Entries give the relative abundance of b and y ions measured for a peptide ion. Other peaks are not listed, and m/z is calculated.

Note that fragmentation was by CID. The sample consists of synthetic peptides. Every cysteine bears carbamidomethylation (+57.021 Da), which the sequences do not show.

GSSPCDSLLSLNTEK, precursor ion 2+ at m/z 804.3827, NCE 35
232.093	1	b3
276.155	2	y2
329.146	1	b4
377.203	7	y3
459.269	1	y8++
489.176	1	b5
491.246	20	y4
502.785	1	y9++
560.298	1	y10++
604.203	21	b6
604.330	21	y5
640.314	4	y11++
688.840	100	y12++
691.235	71	b7
691.362	71	y6
732.356	52	y13++
775.872	1	y14++
804.319	1	b8
804.446	1	y7
917.403	28	b9
917.530	28	y8
1004.435	24	b10
1004.562	24	y9
1117.519	5	b11
1119.589	14	y10
1231.562	3	b12
1279.620	3	y11
1332.610	2	b13
1376.673	6	y12
1461.653	2	b14
1463.705	1	y13

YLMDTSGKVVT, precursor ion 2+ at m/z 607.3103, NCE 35
219.134	11	y2
252.163	1	y5++
277.155	20	b2
318.202	2	y3
346.203	1	y7++
408.195	7	b3
446.297	2	y4
448.713	3	b8++
469.237	5	y9++
498.247	48	b9++
503.319	13	y5
523.222	9	b4
547.781	100	b10++
590.351	16	y6
624.270	10	b5
691.398	11	y7
711.302	7	b6
768.323	2	b7
806.425	20	y8
896.418	15	b8
937.466	37	y9
995.487	86	b9
1050.550	1	y10
1094.555	59	b10

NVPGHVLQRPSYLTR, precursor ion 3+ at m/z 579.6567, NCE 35
175.119	1	y1
195.129	1	y3++
214.119	3	b2
253.130	1	b5++
276.167	1	y2
311.171	1	b3
320.177	1	y5++
359.206	1	b7++
368.193	1	b4
368.703	1	y6++
389.251	1	y3
423.235	1	b8++
446.754	1	y7++
501.286	1	b9++
505.252	1	b5
510.783	1	y8++
552.314	1	y4
567.325	3	y9++
593.328	1	b11++
604.320	1	b6
616.859	2	y10++
639.346	1	y5
685.389	1	y11++
713.899	1	y12++
717.404	1	b7
731.402	1	b13++
736.399	1	y6
762.426	100	y13++
781.926	1	b14++
811.960	1	y14++
845.463	1	b8
892.500	1	y7
1001.564	1	b9
1020.559	1	y8

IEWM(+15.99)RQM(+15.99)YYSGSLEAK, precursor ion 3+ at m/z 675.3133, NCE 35
218.150	2	y2
243.134	6	b2
274.158	1	y5++
346.185	1	y7++
347.193	2	y3
366.679	1	b5++
429.213	2	b3
460.277	5	y4
504.225	10	b7++
509.248	3	y9++
547.309	5	y5
576.249	6	b4
582.766	17	y10++
585.757	12	b8++
604.330	13	y6
646.795	45	y11++
667.289	32	b9++
691.362	26	y7
710.805	4	b10++
724.846	11	y12++
732.350	3	b5
739.316	4	b11++
782.832	9	b12++
798.363	12	y13++
839.374	3	b13++
854.425	18	y8
860.408	6	b6
891.403	100	y14++
903.895	5	b14++
939.413	2	b15++
955.924	20	y15++
1007.444	2	b7
1017.489	10	y9
1164.524	2	y10
1170.507	1	b8
1292.583	1	y11
1333.570	1	b9
1420.602	1	b10
1564.656	1	b12

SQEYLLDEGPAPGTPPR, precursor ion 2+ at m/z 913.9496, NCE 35
272.172	1	y2
345.140	3	b3
369.224	41	y3
425.233	1	y9++
470.272	4	y4
508.204	3	b4
527.294	2	y5
547.267	1	y11++
621.288	10	b5
624.346	100	y6
660.351	1	y13++
695.383	2	y7
734.372	15	b6
741.883	2	y14++
792.436	49	y8
806.404	4	y15++
849.399	73	b7
849.458	73	y9
870.434	2	y16++
978.441	46	b8
978.500	46	y10
1035.463	23	b9
1093.527	44	y11
1132.516	1	b10
1203.553	54	b11
1206.611	26	y12
1300.606	2	b12
1319.695	11	y13
1357.627	4	b13
1458.675	51	b14
1482.759	5	y14
1555.728	1	b15
1611.801	2	y15
1652.780	1	b16

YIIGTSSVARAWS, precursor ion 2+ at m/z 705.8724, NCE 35
277.155	10	b2
292.129	6	y2
345.190	4	y6++
363.166	2	y3
388.706	1	y7++
390.239	5	b3
432.222	1	y8++
447.260	2	b4
511.257	1	y10++
519.267	12	y4
524.793	2	b10++
548.308	4	b5
560.311	8	b11++
567.799	18	y11++
590.305	23	y5
624.341	2	y12++
635.340	6	b6
653.351	100	b12++
689.373	8	y6
722.372	1	b7
776.405	12	y7
821.440	5	b8
863.437	17	y8
892.477	4	b9
964.485	8	y9
1021.506	22	y10
1048.579	18	b10
1119.616	42	b11
1134.590	17	y11
1247.674	1	y12
1305.695	1	b12

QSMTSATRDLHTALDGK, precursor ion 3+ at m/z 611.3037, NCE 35
204.134	53	y2
216.098	4	b2
252.145	1	y5++
319.161	3	y3
347.138	4	b3
371.198	8	y7++
427.740	48	y8++
432.206	7	b8++
432.245	7	y4
448.186	1	b4
485.254	2	y9++
489.719	5	b9++
503.282	7	y5
535.218	3	b5
546.261	8	b10++
563.304	5	y10++
604.330	28	y6
613.828	1	y11++
614.791	1	b11++
649.347	7	y12++
665.314	7	b12++
692.863	18	y13++
707.303	4	b7
741.389	7	y7
743.386	22	y14++
757.375	6	b14++
808.907	44	y15++
814.888	100	b15++
843.399	11	b16++
852.423	17	y16++
854.473	3	y8
863.404	1	b8
969.500	1	y9
978.431	18	b9
1091.515	3	b10
1125.601	1	y10
1226.649	1	y11

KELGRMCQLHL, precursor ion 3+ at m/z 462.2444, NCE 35
129.576	1	b2++
132.102	1	y1
186.118	1	b3++
255.655	1	y4++
258.145	1	b2
269.161	5	y2
335.671	1	y5++
358.200	1	b6++
371.229	1	b3
382.245	2	y3
401.191	1	y6++
428.250	1	b4
438.215	1	b7++
479.241	1	y7++
502.244	2	b8++
507.752	8	y8++
510.303	1	y4
558.786	15	b9++
564.294	27	y9++
584.352	1	b5
627.316	23	b10++
628.816	100	y10++
670.334	1	y5
715.392	1	b6
801.375	1	y6
875.423	1	b7
1003.481	1	b8
1014.497	1	y8
1116.565	1	b9
1127.581	1	y9

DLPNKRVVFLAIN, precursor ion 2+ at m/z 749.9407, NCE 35
229.118	2	b2
246.145	3	y2
317.182	2	y3
326.171	2	b3
362.709	1	b6++
412.243	1	b7++
430.266	4	y4
440.214	3	b4
466.290	1	y8++
530.337	2	y9++
535.311	3	b9++
568.309	4	b5
587.359	3	y10++
591.853	13	b10++
627.372	78	b11++
635.885	35	y11++
676.403	6	y6
683.914	74	b12++
692.427	100	y12++
724.410	3	b6
775.471	1	y7
823.478	8	b7
922.547	24	b8
931.572	7	y8
1059.667	4	y9
1069.615	12	b9
1173.710	1	y10
1182.699	11	b10
1253.736	10	b11
1270.763	2	y11
1366.821	2	b12
1383.847	1	y12

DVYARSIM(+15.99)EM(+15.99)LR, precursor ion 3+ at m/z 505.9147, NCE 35
175.119	1	y1
215.103	9	b2
218.123	1	y3++
288.203	1	y2
303.156	1	b5++
356.162	2	y5++
378.166	2	b3
403.214	1	b7++
412.704	1	y6++
435.238	7	y3
449.203	3	b4
456.220	2	y7++
476.731	2	b8++
534.270	3	y8++
541.253	1	b9++
564.281	2	y4
569.789	11	y9++
605.304	1	b5
651.321	100	y10++
671.312	1	b11++
692.336	1	b6
711.316	2	y5
805.420	1	b7
824.400	1	y6
911.432	1	y7
1081.498	1	b9

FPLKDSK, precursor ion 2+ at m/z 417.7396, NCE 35
147.113	3	y1
234.145	74	y2
239.137	1	y4++
245.128	5	b2
295.679	1	y5++
301.171	1	b5++
344.205	21	y6++
344.687	21	b6++
349.172	2	y3
358.213	2	b3
477.267	2	y4
486.307	4	b4
590.351	13	y5
601.334	100	b5
687.404	10	y6
688.366	4	b6

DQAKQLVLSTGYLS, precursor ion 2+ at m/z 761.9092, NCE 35
219.134	1	y2
244.093	2	b2
315.130	2	b3
382.197	2	y3
392.222	1	b7++
439.219	3	y4
443.225	2	b4
448.764	2	b8++
492.280	1	b9++
540.266	17	y5
571.283	9	b5
571.314	9	b11++
627.298	49	y6
640.366	4	y12++
652.846	54	b12++
684.367	20	b6
704.396	9	y13++
709.388	100	b13++
740.383	62	y7
783.436	57	b7
839.451	15	y8
896.520	74	b8
952.535	3	y9
983.552	21	b9
1080.594	21	y10
1084.600	11	b10
1141.621	6	b11
1208.688	2	y11
1279.726	3	y12
1304.684	9	b12
1407.784	1	y13
1417.769	1	b13